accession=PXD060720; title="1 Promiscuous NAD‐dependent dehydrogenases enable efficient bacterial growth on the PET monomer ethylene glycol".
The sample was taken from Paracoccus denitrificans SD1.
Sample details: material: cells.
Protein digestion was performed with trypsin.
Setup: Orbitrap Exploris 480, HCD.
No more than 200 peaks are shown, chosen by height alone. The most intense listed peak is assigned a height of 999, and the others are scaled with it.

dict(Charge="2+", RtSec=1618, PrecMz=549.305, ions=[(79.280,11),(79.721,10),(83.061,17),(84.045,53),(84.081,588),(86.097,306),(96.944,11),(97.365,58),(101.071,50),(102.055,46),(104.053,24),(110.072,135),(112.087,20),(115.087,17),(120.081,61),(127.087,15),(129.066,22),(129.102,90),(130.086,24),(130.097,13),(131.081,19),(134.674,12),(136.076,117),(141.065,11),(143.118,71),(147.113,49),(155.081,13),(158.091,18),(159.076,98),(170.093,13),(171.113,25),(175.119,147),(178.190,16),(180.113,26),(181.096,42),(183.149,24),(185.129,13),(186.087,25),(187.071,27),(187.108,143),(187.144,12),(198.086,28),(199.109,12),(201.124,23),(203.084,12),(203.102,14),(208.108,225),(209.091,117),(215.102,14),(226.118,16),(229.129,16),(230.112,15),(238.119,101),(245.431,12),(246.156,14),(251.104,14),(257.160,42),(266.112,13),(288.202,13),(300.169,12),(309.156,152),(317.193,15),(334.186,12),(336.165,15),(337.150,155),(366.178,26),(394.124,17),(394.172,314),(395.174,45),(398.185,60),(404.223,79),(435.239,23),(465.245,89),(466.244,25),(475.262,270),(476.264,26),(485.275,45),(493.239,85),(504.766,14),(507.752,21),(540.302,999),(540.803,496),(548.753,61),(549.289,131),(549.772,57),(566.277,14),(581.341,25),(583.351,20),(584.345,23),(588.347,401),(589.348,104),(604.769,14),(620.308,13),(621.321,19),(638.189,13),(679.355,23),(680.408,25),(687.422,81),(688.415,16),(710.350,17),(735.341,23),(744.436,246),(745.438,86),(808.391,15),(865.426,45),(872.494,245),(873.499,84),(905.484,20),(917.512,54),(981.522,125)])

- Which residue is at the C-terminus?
  Arginine (R)

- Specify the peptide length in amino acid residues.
  The peptide has 12 residues.

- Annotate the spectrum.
  y1 +R (175.119), y2 +A (246.156), y3 +A (317.193), y4 +S (404.223), y5 +A (475.262), y6 +I (588.347), y7 +V (687.422), y8 +G (744.436), y10 +GA (872.494), y11++ +P (485.275), b2 +QP (226.118), y1-NH3 (158.091), y2-NH3 (229.129), y3-NH3 (300.169), b2-H2O (208.108), b2-NH3 (209.091), b3-NH3 (266.112), b4-H2O (336.165), b4-NH3 (337.150), b5-NH3 (394.172), b6-NH3 (493.239), b11-H2O (905.484), a1 (101.071), parent-H2O++ (540.302), int. PG-CO (127.087), int. GA (129.066), int. AS-CO (131.081), int. AS-H2O (141.065), int. PG (155.081), int. AS (159.076), int. IA (185.129), int. GAG (186.087), int. ASA (230.112), imm. Q-NH3 (84.045), imm. L/I (86.097), imm. R-NH3 (112.087), b5-NH3 isotope (395.174), y5 isotope (476.264), parent-H2O++ isotope (540.803), y6 isotope (589.348), y8 isotope (745.438), y10 isotope (873.499)

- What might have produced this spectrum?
  QPGAGVIASAAR - high, 99%

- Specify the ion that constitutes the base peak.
  The signal at m/z 540.302 is annotated parent-H2O++: the whole peptide after loss of water.

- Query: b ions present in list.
  b2.

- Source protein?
  UDP-3-O-acyl-N-acetylglucosamine deacetylase (lpxC, A1BAK6), residues 290 to 301.

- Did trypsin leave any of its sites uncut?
  The peptide contains none.